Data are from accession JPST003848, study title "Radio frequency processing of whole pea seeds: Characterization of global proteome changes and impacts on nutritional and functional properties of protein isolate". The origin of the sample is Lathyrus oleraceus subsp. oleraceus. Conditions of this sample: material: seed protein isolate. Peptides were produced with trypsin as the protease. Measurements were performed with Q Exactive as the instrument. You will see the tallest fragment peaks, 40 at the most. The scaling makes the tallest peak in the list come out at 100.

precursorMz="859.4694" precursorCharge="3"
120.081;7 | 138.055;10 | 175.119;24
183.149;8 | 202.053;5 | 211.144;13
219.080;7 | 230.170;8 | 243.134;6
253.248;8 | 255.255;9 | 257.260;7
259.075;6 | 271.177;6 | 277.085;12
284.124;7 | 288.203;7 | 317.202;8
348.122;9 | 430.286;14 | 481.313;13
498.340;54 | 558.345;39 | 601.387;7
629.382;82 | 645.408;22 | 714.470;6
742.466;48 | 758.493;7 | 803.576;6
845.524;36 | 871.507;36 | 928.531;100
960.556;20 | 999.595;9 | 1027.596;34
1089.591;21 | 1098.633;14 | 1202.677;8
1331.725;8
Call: [TMT6plex]-SIQALEGVAM[Oxidation]ELEDSLFPLLR
Probability: 99%
Cleavages seen: 19 of 20 | Order taken from the database: P18-L19
Identified fragments: {"120.081": "imm(F)", "175.119": "y1", "183.149": "internal-PL-CO", "211.144": "internal-PL", "219.080": "internal-AM[Oxidation]", "230.170": "whole tag", "243.134": "internal-LE", "259.075": "internal-M[Oxidation]E-H2O", "271.177": "y2-NH3", "277.085": "internal-M[Oxidation]E", "288.203": "y2", "317.202": "b1", "348.122": "internal-AM[Oxidation]E", "430.286": "b2", "481.313": "y4-NH3", "498.340": "y4", "558.345": "b3", "601.387": "a4", "629.382": "b4", "645.408": "y5", "714.470": "a5", "742.466": "b5", "758.493": "y6", "845.524": "y7", "871.507": "b6", "928.531": "b7", "960.556": "y8", "1027.596": "b8", "1089.591": "y9", "1098.633": "b9", "1202.677": "y10", "1331.725": "y11"}